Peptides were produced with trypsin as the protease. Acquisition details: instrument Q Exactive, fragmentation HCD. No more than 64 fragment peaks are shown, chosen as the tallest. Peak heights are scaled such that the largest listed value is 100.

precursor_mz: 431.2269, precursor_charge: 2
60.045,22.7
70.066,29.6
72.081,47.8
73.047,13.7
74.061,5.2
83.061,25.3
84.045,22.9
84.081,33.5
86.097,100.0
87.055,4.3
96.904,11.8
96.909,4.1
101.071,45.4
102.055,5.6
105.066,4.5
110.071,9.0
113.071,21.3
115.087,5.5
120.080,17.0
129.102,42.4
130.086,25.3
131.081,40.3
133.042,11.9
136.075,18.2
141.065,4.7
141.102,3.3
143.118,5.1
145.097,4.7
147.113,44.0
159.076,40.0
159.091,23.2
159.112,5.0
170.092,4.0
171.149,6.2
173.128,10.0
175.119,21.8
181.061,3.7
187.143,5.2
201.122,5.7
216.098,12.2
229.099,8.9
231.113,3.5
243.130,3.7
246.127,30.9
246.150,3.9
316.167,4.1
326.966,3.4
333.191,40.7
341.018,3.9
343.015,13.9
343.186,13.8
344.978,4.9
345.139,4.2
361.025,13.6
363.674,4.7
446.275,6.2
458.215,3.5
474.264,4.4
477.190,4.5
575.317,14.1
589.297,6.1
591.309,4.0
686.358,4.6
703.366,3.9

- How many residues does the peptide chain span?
  The peptide has 7 residues.

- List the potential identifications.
  1. ASQELWK: almost certain

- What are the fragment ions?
  60.045: Imm-S
84.045: Imm-E-H2O
84.081: Imm-K-NH3
86.097: Imm-L/I
101.071: Imm-Q
102.055: Imm-E
129.102: y1-H2O+
130.086: y1-NH3+
131.081: a2+
141.065: b2-H2O+
147.113: y1+
159.076: b2+
159.091: Imm-W
316.167: y2-NH3+
333.191: y2+
343.186: y5-H2O++
345.139: int SQE
446.275: y3+
575.317: y4+

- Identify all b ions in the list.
  b2.

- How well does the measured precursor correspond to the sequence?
  Referenced to the computed m/z of 431.2269, the error is 0.0 ppm.

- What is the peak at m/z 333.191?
  The ion at m/z 333.191 is y2+, corresponding to the last 2 residues (WK), charge 1+.